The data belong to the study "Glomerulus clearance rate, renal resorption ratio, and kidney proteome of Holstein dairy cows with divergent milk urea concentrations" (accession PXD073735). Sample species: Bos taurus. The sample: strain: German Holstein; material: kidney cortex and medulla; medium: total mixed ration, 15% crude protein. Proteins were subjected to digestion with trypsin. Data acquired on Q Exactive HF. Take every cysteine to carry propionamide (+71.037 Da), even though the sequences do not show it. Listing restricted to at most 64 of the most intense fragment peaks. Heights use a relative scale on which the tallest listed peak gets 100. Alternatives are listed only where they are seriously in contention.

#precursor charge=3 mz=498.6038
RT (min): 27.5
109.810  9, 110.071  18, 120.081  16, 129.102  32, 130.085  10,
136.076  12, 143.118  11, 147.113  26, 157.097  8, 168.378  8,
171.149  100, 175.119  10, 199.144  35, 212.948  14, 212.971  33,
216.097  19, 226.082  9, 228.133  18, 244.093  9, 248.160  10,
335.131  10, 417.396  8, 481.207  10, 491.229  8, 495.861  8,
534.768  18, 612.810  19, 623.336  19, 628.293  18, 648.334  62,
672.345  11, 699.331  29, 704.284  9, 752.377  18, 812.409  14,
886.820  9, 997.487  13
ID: VVAGVANALAHRYH(ox) (0.70); else another sequence or form (0.30)
Precursor neutral mass: 1492.790 Da
Assignments:
109.810  9 ?, 110.071  18 H immonium, 120.081  16 ?, 129.102  32 internal GV-CO, 130.085  10 ?,
136.076  12 Y immonium, 143.118  11 ?, 147.113  26 ?, 157.097  8 internal GV, 168.378  8 ?,
171.149  100 a2, 175.119  10 ?, 199.144  35 b2, 212.948  14 ?, 212.971  33 ?,
216.097  19 ?, 226.082  9 ?, 228.133  18 internal VAG, 244.093  9 ?, 248.160  10 ?,
335.131  10 y2, 417.396  8 ?, 481.207  10 ?, 491.229  8 y3, 495.861  8 ?,
534.768  18 y9++, 612.810  19 y11++, 623.336  19 ?, 628.293  18 y4, 648.334  62 y12++,
672.345  11 ?, 699.331  29 y5, 704.284  9 ?, 752.377  18 ?, 812.409  14 y6,
886.820  9 ?, 997.487  13 y8